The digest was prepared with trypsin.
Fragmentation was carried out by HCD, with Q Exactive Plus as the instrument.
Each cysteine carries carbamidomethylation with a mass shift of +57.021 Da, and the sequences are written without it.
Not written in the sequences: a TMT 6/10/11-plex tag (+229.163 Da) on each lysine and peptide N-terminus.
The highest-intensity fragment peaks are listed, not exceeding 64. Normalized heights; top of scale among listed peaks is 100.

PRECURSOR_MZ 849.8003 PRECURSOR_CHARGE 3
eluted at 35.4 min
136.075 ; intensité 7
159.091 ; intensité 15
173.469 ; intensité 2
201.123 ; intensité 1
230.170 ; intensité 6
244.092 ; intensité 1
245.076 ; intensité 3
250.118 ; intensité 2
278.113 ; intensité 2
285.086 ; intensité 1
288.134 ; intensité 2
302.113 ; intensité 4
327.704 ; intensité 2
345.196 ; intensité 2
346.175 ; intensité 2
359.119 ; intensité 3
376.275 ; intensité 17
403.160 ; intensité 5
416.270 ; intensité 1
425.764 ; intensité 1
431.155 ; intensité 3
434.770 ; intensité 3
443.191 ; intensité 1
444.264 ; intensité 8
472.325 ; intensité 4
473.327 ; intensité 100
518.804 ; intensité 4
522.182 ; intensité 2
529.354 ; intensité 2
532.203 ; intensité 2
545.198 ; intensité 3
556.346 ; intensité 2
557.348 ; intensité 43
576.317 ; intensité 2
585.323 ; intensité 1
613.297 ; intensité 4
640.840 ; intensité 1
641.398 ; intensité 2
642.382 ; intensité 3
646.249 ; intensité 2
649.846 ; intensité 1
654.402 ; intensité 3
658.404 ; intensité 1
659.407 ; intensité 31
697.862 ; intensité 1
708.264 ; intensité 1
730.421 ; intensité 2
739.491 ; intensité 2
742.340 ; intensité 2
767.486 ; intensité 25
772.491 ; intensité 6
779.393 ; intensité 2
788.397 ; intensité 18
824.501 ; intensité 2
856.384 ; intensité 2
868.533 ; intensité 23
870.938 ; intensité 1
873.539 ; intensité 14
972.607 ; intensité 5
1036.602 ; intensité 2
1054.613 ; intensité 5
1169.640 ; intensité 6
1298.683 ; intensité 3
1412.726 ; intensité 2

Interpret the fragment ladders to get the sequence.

The neutral mass calculated from the precursor m/z 849.8003 and charge 3+ is 2546.379 Da.

y ladder from the C-terminus, baseline water + proton = 19.018:
y1 376.275: +357.257 = K(+229.16)
y2 473.327: +97.052 = P
y3 659.407: +186.080 = W
y4 772.491: +113.084 = L/I
y5 873.539: +101.048 = T
y6 972.607: +99.068 = V
What remains between the final y ion and the whole peptide (MH+)? 1574.78 = residues not identified by this step

b series, N-terminal residue first, counted from a proton (1.007):
b1 345.196: +344.189 = D with the terminal +229.16
b2 444.264: +99.068 = V
b3 557.348: +113.084 = L/I
b4 654.402: +97.054 = P
b5 767.486: +113.084 = L/I
b6 868.533: +101.047 = T
b7 1054.613: +186.080 = W
b8 1169.640: +115.027 = D
b9 1298.683: +129.043 = E
b10 1412.726: +114.043 = N

The complement of y 972.607 lies 163.06 from b 1412.726: Y

Matched to DVLPLTWDENYVTLWPK, 2546.383 Da calc. Caveat: nothing in these steps tells L from I.

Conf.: firm, 99%
Annotated peaks:
  136.075 Imm-Y
  159.091 Imm-W
  201.123 VT internal
  230.170 intact tag
  244.092 EN internal
  245.076 DE internal
  250.118 NY-CO internal
  278.113 NY internal
  288.134 TW internal
  302.113 WD internal
  345.196 b1
  359.119 DEN internal
  376.275 y1
  403.160 TWD internal
  416.270 a2
  431.155 WDE internal
  444.264 b2
  473.327 y2
  522.182 DENY internal
  529.354 a3
  532.203 TWDE internal
  545.198 WDEN internal
  557.348 b3
  613.297 PLTWD internal
  641.398 y3-H2O
  642.382 y3-NH3
  654.402 b4
  659.407 y3
  739.491 a5
  742.340 PLTWDE internal
  767.486 b5
  772.491 y4
  868.533 b6
  873.539 y5
  972.607 y6
  1036.602 b7-H2O
  1054.613 b7
  1169.640 b8
  1298.683 b9
  1412.726 b10